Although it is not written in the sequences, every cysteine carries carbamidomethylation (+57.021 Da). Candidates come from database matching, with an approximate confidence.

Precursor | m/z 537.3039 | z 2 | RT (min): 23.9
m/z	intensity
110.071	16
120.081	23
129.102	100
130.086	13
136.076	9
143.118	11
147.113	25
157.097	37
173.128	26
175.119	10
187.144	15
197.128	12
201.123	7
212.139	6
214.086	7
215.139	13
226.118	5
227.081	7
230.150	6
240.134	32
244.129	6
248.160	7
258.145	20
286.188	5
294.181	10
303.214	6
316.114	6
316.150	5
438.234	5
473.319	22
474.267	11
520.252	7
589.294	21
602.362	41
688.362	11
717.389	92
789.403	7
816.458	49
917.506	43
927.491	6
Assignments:
129.102  a(1)
130.086  y(1)-NH3
147.113  y(1)
157.097  b(1)
173.128  int(TV-CO)
201.123  int(TV)
230.150  a(2)
240.134  b(2)-H2O
258.145  b(2)
286.188  y(2)-NH3
303.214  y(2)
316.114  int(DEA)
316.150  int(TVD)
473.319  y(4)
602.362  y(5)
717.389  y(6)
816.458  y(7)
917.506  y(8)
927.491  b(8)
Ranked matches:
- (+43.01)-LTVDEAVRK, probability 99%
Molecular formula: C45H80N14O16; Error: +5.2 ppm; Explained intensity: 71%; Cleavages seen: 7 of 8; Source protein: Plectin (PLEC, Q15149); Precursor neutral mass: 1072.593 Da

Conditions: The sample analysed here came from Homo sapiens. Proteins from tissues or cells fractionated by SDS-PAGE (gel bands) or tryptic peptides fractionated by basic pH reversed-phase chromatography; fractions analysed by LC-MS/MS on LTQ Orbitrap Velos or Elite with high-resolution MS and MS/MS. The sample: clinical group: histologically normal; time: adult; material: CD4+ T cells; extract: basic reversed-phase peptide fractionation; method: basic reversed-phase fractionation, LTQ Orbitrap Velos; fraction: 19. Digestion: trypsin. MS/MS fragmentation: HCD.